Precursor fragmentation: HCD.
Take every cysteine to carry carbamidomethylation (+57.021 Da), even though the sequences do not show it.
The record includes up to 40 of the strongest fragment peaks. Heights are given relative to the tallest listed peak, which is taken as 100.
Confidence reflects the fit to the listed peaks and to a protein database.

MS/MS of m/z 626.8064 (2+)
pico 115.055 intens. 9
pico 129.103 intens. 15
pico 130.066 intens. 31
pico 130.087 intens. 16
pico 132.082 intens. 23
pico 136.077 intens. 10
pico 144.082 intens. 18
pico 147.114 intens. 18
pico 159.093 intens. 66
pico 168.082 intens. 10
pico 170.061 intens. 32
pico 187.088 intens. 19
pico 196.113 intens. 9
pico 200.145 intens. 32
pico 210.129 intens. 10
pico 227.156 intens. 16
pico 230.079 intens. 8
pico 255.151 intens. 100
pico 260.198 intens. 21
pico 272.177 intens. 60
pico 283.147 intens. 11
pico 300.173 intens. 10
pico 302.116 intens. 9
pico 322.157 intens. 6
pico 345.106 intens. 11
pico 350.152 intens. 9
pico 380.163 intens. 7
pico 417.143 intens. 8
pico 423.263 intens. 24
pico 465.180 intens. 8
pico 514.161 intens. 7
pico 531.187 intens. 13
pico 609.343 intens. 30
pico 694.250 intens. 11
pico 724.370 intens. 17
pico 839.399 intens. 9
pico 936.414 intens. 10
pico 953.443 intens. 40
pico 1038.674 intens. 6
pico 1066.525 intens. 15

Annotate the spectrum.
y1 at 147.114, y2 at 260.198, y3 at 423.263, y4 at 609.343, y5 at 724.370, y6 at 839.399, y7 at 953.443, y8 at 1066.525, b2 at 300.173, y1-H2O at 129.103, y1-NH3 at 130.087, y7-NH3 at 936.414, a2 at 272.177, int. ND at 230.079, int. DW at 302.116, int. WY-CO at 322.157, int. NDD at 345.106, int. WY at 350.152, int. DDW at 417.143, int. DWY at 465.180, int. NDDW at 531.187, imm. Y at 136.077, imm. W at 159.093

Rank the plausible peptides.
* WLNDDWYLK (0.99)

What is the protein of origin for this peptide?
Polyunsaturated fatty acid 5-lipoxygenase (ALOX5, P09917), residues 76 to 84.

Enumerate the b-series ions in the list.
b2.